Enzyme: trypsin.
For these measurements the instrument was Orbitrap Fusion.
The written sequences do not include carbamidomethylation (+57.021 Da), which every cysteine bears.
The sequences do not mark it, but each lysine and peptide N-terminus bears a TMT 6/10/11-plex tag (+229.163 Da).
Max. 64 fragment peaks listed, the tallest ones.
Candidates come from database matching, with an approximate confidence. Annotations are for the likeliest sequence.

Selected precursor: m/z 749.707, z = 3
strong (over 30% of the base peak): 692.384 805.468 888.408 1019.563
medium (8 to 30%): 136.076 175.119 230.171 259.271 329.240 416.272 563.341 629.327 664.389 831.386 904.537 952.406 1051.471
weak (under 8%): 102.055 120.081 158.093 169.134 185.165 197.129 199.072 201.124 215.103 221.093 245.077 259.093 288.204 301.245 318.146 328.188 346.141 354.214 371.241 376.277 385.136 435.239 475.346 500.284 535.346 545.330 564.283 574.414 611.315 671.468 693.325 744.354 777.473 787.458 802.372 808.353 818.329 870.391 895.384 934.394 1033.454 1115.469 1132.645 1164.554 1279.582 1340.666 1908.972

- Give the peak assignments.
  E immonium at 102.06, F immonium at 120.08, Y immonium at 136.08, y1-NH3 at 158.09, y1 at 175.12, internal VD at 215.10, internal YG at 221.09, whole tag at 230.17, internal DE at 245.08, internal EE at 259.09, y2 at 288.20, a1 at 301.25, internal IVD at 328.19, b1 at 329.24, y3-CH4SO at 371.24, b2 at 416.27, y3 at 435.24, y4-CH4SO at 500.28, a3 at 535.35, b3-H2O at 545.33, b3 at 563.34, y4 at 564.28, y5-CH4SO at 629.33, a4 at 664.39, b4 at 692.38, y5 at 693.33, y6-CH4SO at 744.35, a5 at 777.47, b5-H2O at 787.46, b5 at 805.47, y6 at 808.35, y7-CH4SO at 831.39, y8-CH4SO at 888.41, y7 at 895.38, b6 at 904.54, y8-H2O at 934.39, y8 at 952.41, b7 at 1019.56, y9-CH4SO at 1051.47, y9 at 1115.47, b8 at 1132.65, y10-CH4SO at 1164.55, y11-CH4SO at 1279.58

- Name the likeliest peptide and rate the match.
    VSFEIVDLYGSDEEM(ox)LR (very high)

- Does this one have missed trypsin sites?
  No, none.

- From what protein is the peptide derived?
  Surfactin synthase subunit 2 (srfAB, Q04747), residues 3195 to 3211.